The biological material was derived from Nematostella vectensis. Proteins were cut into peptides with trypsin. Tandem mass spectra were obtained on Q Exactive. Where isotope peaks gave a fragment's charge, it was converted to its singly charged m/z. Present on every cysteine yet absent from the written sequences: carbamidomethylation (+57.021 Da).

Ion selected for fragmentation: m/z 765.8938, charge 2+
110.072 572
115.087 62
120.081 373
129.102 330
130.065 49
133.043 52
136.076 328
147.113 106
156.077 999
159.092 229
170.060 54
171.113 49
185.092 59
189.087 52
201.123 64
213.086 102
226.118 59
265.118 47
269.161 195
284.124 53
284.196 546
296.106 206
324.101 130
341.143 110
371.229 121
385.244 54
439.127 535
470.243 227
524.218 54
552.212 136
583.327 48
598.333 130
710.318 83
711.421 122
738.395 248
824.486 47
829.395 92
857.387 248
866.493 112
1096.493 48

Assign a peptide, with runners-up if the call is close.
1) CYDLLKPMGALIH, probability 99%

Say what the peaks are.
- 110.072: imm. H
- 133.043: a1
- 136.076: imm. Y
- 156.077: y1
- 269.161: y2
- 296.106: a2
- 324.101: b2
- 439.127: b3
- 470.243: internal PMGAL
- 524.218: a4
- 552.212: b4
- 583.327: internal PMGALI
- 738.395: y7
- 866.493: y8

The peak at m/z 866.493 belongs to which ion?
That's y8 at m/z 866.493, in other words the last 8 residues (KPMGALIH), charge 1+.

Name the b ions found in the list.
b2, b3 and b4.

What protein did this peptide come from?
Enoyl reductase (ER) domain-containing protein (NEMVEDRAFT_v1g86996, A7RMP3), residues 261 to 273.

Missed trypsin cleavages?
No missed sites.